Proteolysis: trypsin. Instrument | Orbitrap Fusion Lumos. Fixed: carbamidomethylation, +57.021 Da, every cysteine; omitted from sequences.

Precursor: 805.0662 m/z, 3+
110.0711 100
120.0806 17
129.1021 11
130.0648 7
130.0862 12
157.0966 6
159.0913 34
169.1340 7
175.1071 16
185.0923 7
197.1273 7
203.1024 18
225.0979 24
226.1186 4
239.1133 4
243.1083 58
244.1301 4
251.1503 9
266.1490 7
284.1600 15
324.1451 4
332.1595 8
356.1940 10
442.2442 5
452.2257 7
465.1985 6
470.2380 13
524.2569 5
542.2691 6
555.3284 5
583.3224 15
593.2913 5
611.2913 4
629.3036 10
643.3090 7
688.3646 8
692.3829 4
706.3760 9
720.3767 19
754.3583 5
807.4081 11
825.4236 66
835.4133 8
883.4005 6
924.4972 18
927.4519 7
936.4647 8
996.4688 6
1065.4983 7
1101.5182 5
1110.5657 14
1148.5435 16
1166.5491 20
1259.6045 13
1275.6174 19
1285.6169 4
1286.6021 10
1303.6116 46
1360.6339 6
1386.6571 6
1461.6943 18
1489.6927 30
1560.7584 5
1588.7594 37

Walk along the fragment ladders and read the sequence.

Precursor neutral mass is 2412.177 Da (m/z 805.0662, charge state 3+).

Start at 19.018 (water plus a proton) and follow the y series from the C-terminus:
y2 243.1083: +224.0905 = a gap that could be H + S
y3 356.1940: +113.0857 = L/I
y4 542.2691: +186.0751 = W
y5 629.3036: +87.0345 = S
y7 825.4236: +196.1200 = a gap that could be P + V
y8 924.4972: +99.0736 = V
y9 1110.5657: +186.0685 = W
Delta (MH+ - last y): 1302.62 = residues not identified by this step

b ladder (N-terminus first), start = proton (1.007):
b2 203.1024: +202.0951 = a gap that could be A + M, or T + T
b4 465.1985: +262.0961 = a gap that could be D + F, or M + M
b5 593.2913: +128.0928 = K
b6 706.3760: +113.0847 = L/I
b7 835.4133: +129.0373 = E
b8 936.4647: +101.0514 = T
b9 1065.4983: +129.0336 = E
b10 1166.5491: +101.0508 = T
b11 1303.6116: +137.0625 = H
b12 1489.6927: +186.0811 = W
b13 1588.7594: +99.0667 = V

That gives (202.0951 Da)(262.0961 Da)KLETETHWV(196.1200 Da)SWL(224.0905 Da); these steps do not settle the rest. I and L are not distinguished.

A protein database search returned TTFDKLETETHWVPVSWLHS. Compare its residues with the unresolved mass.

202.0951: TT, 202.095 by calculation
262.0961: FD, 262.095 by calculation
196.1200: PV, 196.121 by calculation
224.0905: HS, 224.091 by calculation
Its calculated mass is 2412.175 Da, and the precursor gives 2412.177.

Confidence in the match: firm
Assignments: {"110.0711": "immonium H", "825.4236": "y7", "243.1083": "y2", "1303.6116": "b11", "1588.7594": "b13", "159.0913": "immonium W", "1489.6927": "b12", "225.0979": "y2-H2O", "1166.5491": "b10", "1275.6174": "a11", "720.3767": "PVSWLH internal", "924.4972": "y8", "1461.6943": "a12", "203.1024": "b2", "120.0806": "immonium F", "1148.5435": "b10-H2O", "175.1071": "a2", "284.1600": "PVS internal", "583.3224": "PVSWL internal", "1110.5657": "y9", "470.2380": "PVSW internal", "807.4081": "y7-H2O", "629.3036": "y5", "356.1940": "y3", "706.3760": "b6", "251.1503": "LH internal", "936.4647": "b8", "835.4133": "b7", "688.3646": "b6-H2O", "332.1595": "b3-H2O", "266.1490": "PVS-H2O internal", "927.4519": "b16-H2O(2+)", "1065.4983": "b9", "643.3090": "b11-H2O(2+)", "169.1340": "VP-CO internal", "185.0923": "b2-H2O", "197.1273": "VP internal", "542.2691": "y4", "465.1985": "b4", "524.2569": "y4-H2O", "1560.7584": "y13-H2O", "593.2913": "b5", "611.2913": "y5-H2O", "239.1133": "TH internal", "324.1451": "HW internal", "244.1301": "DK internal"}